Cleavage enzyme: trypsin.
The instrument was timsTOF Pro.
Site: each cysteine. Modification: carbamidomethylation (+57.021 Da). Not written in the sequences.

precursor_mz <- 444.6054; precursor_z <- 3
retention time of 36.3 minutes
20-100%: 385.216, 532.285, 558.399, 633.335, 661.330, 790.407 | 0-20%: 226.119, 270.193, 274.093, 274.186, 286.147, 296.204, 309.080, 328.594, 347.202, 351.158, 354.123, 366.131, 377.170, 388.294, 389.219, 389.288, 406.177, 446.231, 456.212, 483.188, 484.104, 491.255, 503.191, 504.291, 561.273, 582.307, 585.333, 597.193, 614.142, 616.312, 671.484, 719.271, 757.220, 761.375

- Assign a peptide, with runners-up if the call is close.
  RLDFELGIIKK
Confidence: high

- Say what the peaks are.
  b2: 270.19
b3: 385.22
y3: 388.29
a4: 504.29
b4: 532.29
y5: 558.40
a5: 633.34
b5: 661.33
y6: 671.48

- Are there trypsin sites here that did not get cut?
  Cleavage did not occur after R1 and K10; the total is 2.